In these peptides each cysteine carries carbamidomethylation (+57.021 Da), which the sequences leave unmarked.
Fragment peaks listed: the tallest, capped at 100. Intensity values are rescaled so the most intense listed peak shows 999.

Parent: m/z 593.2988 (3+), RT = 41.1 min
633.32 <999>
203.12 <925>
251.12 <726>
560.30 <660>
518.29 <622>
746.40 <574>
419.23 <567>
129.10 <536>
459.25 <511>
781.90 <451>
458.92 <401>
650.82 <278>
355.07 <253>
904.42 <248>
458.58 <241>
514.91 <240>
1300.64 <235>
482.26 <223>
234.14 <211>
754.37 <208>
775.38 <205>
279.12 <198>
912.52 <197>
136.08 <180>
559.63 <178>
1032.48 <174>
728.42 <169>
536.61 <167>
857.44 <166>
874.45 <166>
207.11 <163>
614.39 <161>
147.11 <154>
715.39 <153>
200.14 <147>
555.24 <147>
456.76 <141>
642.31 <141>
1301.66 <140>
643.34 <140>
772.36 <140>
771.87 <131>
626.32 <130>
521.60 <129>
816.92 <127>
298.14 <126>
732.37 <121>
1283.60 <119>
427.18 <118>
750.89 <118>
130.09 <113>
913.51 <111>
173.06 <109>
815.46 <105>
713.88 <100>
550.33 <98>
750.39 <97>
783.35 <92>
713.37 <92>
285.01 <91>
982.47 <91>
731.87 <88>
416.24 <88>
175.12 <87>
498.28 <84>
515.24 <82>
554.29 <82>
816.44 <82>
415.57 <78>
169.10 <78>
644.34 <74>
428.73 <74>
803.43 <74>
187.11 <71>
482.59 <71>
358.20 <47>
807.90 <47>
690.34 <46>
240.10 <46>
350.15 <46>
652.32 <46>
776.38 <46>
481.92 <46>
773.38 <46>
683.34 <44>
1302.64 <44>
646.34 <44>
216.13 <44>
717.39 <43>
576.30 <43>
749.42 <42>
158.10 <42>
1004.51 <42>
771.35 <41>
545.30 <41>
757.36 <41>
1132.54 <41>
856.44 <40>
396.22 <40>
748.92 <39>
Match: FMAKPAEEQLDVGQSK
Probability correct: 99%
Lower-ranked matches: none in contention
Mods: none; Elemental formula: C77H124N20O26S; Protein match: Centromere protein C (CENPC, Q03188); Residues: 425-440; Organism: Homo sapiens
What each peak is:
* 147.11 = y1
* 234.14 = y2
* 419.23 = y4
* 518.29 = y5
* 633.32 = y6
* 746.40 = y7
* 1300.64 = y12
* 650.82 = y12++
* 750.39 = y14++
* 279.12 = b2
* 350.15 = b3
* 646.34 = b6
* 775.38 = b7
* 904.42 = b8
* 1032.48 = b9
* 129.10 = y1-H2O
* 130.09 = y1-NH3
* 216.13 = y2-H2O
* 857.44 = y8-NH3
* 428.73 = y8-H2O++
* 1283.60 = y12-NH3
* 642.31 = y12-NH3++
* 251.12 = a2
* 298.14 = int PAE
* 427.18 = int PAEE
* 750.89 = y14++ iso1

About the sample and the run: Derived from Homo sapiens. The proteins underwent trypsin digestion. Fragmentation mode: HCD.